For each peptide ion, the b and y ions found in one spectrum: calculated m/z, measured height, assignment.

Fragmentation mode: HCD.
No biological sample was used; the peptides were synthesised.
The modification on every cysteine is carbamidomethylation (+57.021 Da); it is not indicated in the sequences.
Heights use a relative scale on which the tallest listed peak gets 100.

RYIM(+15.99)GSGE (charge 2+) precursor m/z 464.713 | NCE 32
148.060;98 y1, 205.082;100 y2
290.649;18 b4^2, 320.172;22 b2
433.256;73 b3, 580.291;48 b4
637.313;53 b5, 724.345;58 b6
781.366;40 b7

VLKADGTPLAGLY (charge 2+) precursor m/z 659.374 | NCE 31
182.081;100 y1, 213.160;29 b2
295.165;40 y2, 341.255;3 b3
343.198;2 b7^2, 352.187;9 y3
391.724;25 b8^2, 412.292;8 b4
423.224;8 y4, 448.266;18 b9^2
483.785;16 b10^2, 512.295;22 b11^2
527.319;10 b5, 536.308;2 y5
568.837;2 b12^2, 584.340;5 b6
633.361;29 y6, 685.388;33 b7
782.441;2 b8, 895.525;15 b9
966.562;16 b10, 1023.583;80 b11
1105.589;8 y11, 1136.667;10 b12

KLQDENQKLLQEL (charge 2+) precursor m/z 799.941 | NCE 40
132.102;77 y1, 242.186;47 b2
261.145;7 y2, 370.245;53 b3
389.203;10 y3, 428.712;3 b7^2
485.272;50 b4, 549.301;27 b9^2
605.843;7 b10^2, 614.314;27 b5
728.357;73 b6, 743.466;13 y6
856.416;100 b7, 984.511;30 b8
1097.595;13 b9, 1210.679;7 b10

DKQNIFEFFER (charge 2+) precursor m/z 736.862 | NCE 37
175.119;47 y1, 244.129;32 b2
304.162;9 y2, 372.188;26 b3
451.230;13 y3, 486.231;11 b4
598.298;49 y4, 599.315;15 b5
679.349;2 y10^2, 727.341;31 y5
874.409;100 y6, 875.426;44 b7
987.493;37 y7, 1101.536;63 y8
1229.595;34 y9

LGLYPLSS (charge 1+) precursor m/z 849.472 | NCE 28
193.082;3 y2, 284.197;22 b3
306.166;3 y3, 403.219;100 y4
447.260;6 b4, 544.313;6 b5
566.282;14 y5, 657.397;6 b6
744.429;4 b7

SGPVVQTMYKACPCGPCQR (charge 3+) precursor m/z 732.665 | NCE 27
145.061;2 b2, 175.119;3 y1
242.114;25 b3, 341.182;38 b4
389.160;1 y6^2, 437.687;18 y7^2
440.250;30 b5, 517.702;4 y8^2
560.261;5 y4, 568.309;4 b6
617.282;23 y5, 669.357;3 b7
698.800;20 y11^2, 764.320;24 y12^2
777.313;6 y6, 800.397;3 b8
814.844;62 y13^2, 874.366;68 y7
878.873;92 y14^2, 928.407;100 y15^2
977.941;18 y16^2, 1026.468;6 y17^2
1034.396;21 y8, 1105.434;28 y9
1162.593;2 b11, 1233.529;9 y10
1322.623;2 b12, 1396.592;5 y11
1527.632;3 y12

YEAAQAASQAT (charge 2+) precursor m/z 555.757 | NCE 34
120.066;80 y1, 191.103;38 y2
293.113;100 b2, 319.161;3 y3
364.150;69 b3, 406.193;5 y4
435.187;29 b4, 563.246;29 b5
634.283;47 b6, 705.320;15 b7
792.352;5 b8

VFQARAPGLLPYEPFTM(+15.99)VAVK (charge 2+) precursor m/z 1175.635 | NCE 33
147.113;15 y1, 246.181;15 y2
247.144;2 b2, 317.218;23 y3
375.203;4 b3, 416.287;13 y4
446.240;2 b4, 527.314;4 b10^2
563.322;4 y5, 575.840;4 b11^2
602.341;16 b5, 657.372;2 b12^2
664.370;4 y6, 673.378;17 b6
721.893;7 b13^2, 770.420;6 b14^2
827.452;4 b8, 843.954;1 b15^2
894.478;4 b16^2, 908.491;12 y8
940.536;22 b9, 967.995;1 b17^2
1017.529;2 b18^2, 1037.534;2 y9
1053.048;2 b19^2, 1053.620;100 b10
1102.582;1 b20^2, 1150.673;2 b11
1200.597;2 y10, 1297.650;8 y11
1313.736;14 b12, 1410.734;1 y12
1442.779;75 b13, 1686.900;7 b15
1787.948;2 b16, 1934.983;1 b17

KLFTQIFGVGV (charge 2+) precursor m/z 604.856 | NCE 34
118.086;23 y1, 175.108;100 y2
242.186;3 b2, 274.176;8 y3
309.684;2 b5^2, 331.198;4 y4
366.226;2 b6^2, 389.255;9 b3
439.760;2 b7^2, 468.271;4 b8^2
478.266;7 y5, 618.361;16 b5
731.445;28 b6, 878.513;12 b7
935.535;57 b8, 1034.603;29 b9
1091.625;9 b10

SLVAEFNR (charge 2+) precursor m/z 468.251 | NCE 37
175.119;24 y1, 201.123;61 b2
289.162;7 y2, 300.192;7 b3
436.230;32 y3, 565.273;33 y4
636.310;100 y5, 735.378;71 y6

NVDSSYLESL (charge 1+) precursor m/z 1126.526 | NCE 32
132.102;4 y1, 214.119;100 b2
219.134;15 y2, 329.146;70 b3
348.177;7 y3, 416.178;38 b4
503.210;23 b5, 624.324;5 y5
666.273;41 b6, 779.357;29 b7
908.400;14 b8

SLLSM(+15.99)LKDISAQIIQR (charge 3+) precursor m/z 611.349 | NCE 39
175.119;45 y1, 201.123;100 b2
208.634;4 y3^2, 303.178;32 y2
314.207;9 b3, 401.239;5 b4
416.262;79 y3, 452.744;2 b8^2
529.346;84 y4, 548.275;6 b5
552.802;2 b10^2, 586.343;13 y10^2
642.885;4 y11^2, 657.404;60 y5
661.359;5 b6, 716.403;6 y12^2
728.441;58 y6, 759.919;11 y13^2
789.454;5 b7, 815.473;94 y7
816.461;44 y14^2, 904.481;28 b8
928.557;42 y8, 1017.565;7 b9
1043.584;70 y9, 1104.597;3 b10
1171.679;29 y10, 1284.763;11 y11

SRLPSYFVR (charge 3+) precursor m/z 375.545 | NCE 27
175.119;19 y1, 211.132;5 y3^2
227.642;2 b4^2, 244.140;14 b2
271.158;2 b5^2, 274.187;35 y2
292.663;3 y4^2, 357.224;49 b3
384.706;1 y6^2, 421.256;100 y3
541.309;53 b5, 584.319;35 y4
671.351;19 y5, 704.373;13 b6